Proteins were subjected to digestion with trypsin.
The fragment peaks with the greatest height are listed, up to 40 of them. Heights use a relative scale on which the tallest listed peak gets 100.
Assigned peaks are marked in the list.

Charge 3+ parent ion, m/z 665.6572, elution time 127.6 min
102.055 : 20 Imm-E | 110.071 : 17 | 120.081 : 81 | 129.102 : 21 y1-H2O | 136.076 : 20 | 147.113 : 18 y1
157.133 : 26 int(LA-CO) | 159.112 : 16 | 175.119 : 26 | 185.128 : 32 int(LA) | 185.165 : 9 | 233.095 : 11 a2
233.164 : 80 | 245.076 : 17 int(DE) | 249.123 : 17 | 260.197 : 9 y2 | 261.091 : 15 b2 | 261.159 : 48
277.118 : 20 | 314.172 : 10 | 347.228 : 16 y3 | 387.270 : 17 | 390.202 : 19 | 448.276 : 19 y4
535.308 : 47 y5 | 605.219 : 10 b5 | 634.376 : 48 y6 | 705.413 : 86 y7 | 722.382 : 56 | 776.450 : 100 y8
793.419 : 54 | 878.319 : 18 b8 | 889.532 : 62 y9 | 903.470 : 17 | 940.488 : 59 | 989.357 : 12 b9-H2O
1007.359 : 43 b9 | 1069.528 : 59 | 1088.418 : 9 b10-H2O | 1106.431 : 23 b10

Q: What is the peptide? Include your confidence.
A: MESEQSADEVLAAVSTSLK
P(correct): 99%
Other contenders: none found
Further peaks fit a co-eluting peptide: LFEFAGYDVLR (2+), giving 175.12 y1; 261.16 b2; 387.27 y3; 390.20 b3; 722.38 y6; 793.42 y7; 940.49 y8; 1069.53 y9